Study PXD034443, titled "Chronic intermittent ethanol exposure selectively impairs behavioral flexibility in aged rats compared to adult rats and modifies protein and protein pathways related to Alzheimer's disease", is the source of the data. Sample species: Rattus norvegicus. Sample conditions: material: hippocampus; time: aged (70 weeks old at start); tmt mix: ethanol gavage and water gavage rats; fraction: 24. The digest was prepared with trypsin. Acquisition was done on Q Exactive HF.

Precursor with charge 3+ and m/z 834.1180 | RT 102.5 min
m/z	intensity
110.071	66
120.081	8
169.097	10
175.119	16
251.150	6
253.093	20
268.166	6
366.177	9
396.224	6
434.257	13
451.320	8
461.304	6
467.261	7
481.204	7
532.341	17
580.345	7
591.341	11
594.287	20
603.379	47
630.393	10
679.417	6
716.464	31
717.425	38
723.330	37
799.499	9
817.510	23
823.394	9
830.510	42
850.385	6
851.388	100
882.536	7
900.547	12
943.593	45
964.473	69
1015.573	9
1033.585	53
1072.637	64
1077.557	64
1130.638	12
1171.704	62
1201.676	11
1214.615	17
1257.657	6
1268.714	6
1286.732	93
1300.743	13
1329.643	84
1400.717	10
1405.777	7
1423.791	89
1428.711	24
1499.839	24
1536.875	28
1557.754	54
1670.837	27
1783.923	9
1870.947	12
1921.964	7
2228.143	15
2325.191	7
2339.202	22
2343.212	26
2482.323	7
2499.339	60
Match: [TMTpro]-EC[Carbamidomethyl]EQILHDVELLSSLALAR [near certain]
Modified residues: a TMTpro tag on the N-terminus and carbamidomethylation on C2
Calculated mass: 2499.3328 Da
Error: -0.2 ppm
Bond coverage: 14 of 18
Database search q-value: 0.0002
From protein: Alpha-mannosidase 2C1 (Man2c1, P21139)
Location: 534-552
Organism: Rattus norvegicus
Residues whose order the peaks leave open: S14-A18
Fragment ions: {"110.071": "imm(H)", "175.119": "y1", "251.150": "LH internal", "253.093": "HD internal", "366.177": "LHD internal", "434.257": "b1", "481.204": "HDVE internal", "594.287": "b2", "630.393": "y6", "717.425": "y7", "723.330": "b3", "823.394": "a4", "830.510": "y8", "851.388": "b4", "943.593": "y9", "964.473": "b5", "1072.637": "y10", "1077.557": "b6", "1171.704": "y11", "1214.615": "b7", "1268.714": "y12-H2O", "1286.732": "y12", "1329.643": "b8", "1400.717": "a9", "1405.777": "y13-H2O", "1423.791": "y13", "1428.711": "b9", "1536.875": "y14", "1557.754": "b10", "1670.837": "b11", "1783.923": "b12", "1870.947": "b13"}